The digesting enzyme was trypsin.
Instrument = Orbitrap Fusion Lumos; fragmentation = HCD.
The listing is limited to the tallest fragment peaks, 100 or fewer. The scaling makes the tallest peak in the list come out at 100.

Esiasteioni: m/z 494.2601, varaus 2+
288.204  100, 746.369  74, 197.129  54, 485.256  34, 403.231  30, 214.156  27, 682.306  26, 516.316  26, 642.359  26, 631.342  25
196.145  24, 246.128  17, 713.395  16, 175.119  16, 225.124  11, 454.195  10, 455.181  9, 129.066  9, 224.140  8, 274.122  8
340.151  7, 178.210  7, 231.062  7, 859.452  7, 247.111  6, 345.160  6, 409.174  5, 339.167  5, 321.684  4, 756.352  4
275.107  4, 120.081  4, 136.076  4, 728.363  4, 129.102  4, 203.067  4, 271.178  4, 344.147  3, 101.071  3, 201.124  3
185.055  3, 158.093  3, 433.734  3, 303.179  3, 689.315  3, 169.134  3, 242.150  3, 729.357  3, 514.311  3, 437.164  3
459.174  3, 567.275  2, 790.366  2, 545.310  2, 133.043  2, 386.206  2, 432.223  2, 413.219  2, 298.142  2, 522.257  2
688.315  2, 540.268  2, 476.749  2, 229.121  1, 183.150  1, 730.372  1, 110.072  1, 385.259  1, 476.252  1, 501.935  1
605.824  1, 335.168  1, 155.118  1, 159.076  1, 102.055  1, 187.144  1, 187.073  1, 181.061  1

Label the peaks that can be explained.
175.119 (y1); 288.204 (y2); 403.231 (y3); 516.316 (y4); 631.342 (y5); 746.369 (y6); 859.452 (y7); 242.150 (b2); 158.093 (y1-17); 271.178 (y2-17); 386.206 (y3-17); 728.363 (y6-18); 224.140 (b2-18); 225.124 (b2-17); 339.167 (b3-18); 340.151 (b3-17); 454.195 (b4-18); 455.181 (b4-17); 567.275 (b5-18); 682.306 (b6-18); 101.071 (a1); 214.156 (a2); 485.256 (precursor-18^2); 201.124 (internal-ID-28); 203.067 (internal-DD-28); 229.121 (internal-ID); 231.062 (internal-DD); 344.147 (internal-IDD); 459.174 (internal-DDID)

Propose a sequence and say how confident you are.
QIDDIDLR (0.99)

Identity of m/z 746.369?
Ion: y6. m/z: 746.369. Corresponds to the last 6 residues (DDIDLR), charge 1+.

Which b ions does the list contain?
b2.

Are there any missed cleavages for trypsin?
Missed cleavages: none.

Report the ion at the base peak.
What appears at m/z 288.204 is y2, namely the last 2 residues (LR), charge 1+.